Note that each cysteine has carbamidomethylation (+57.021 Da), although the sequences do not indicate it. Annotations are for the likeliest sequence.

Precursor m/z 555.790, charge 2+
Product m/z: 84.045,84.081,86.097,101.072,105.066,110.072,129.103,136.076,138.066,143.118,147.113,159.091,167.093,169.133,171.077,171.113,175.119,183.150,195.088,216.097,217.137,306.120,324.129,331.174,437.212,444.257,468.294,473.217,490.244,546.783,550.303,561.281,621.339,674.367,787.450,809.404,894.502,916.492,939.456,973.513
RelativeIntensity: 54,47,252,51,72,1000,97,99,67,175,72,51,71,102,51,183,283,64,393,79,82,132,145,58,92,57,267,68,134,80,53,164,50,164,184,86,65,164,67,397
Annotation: 175.119 (y1 +R), 490.244 (y4 +PSM), 561.281 (y5 +A), 674.367 (y6 +L), 787.450 (y7 +L), 916.492 (y8 +E), 973.513 (y9 +G), 195.088 (b2 +HG), 324.129 (b3 +E), 437.212 (b4 +L), 550.303 (b5 +L), 621.339 (b6 +A), 473.217 (y4-17), 306.120 (b3-18), 167.093 (a2), 546.783 (precursor-18^2+), 84.045 (immonium E-18), 86.097 (immonium L/I), 110.072 (immonium H)
Candidate sequences:
1. HGELLAPSMR (confident, 99%)
Chemical formula: C47H79N15O14S; Theoretical neutral mass: 1109.5652 Da; Explained intensity: 67%; Bond coverage: 7 of 9; Source protein: Gcp-like domain-containing protein (FRAAL1128, Q0RRM5); Species: Frankia alni; Measured neutral mass: 1109.565 Da; Order taken from the database: P7-M9

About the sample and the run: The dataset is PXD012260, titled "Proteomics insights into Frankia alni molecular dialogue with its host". Sample species: Frankia alni ACN14a. Sample details: strain: ACN14a. Proteins were subjected to digestion with trypsin. Analysis was carried out on Q Exactive.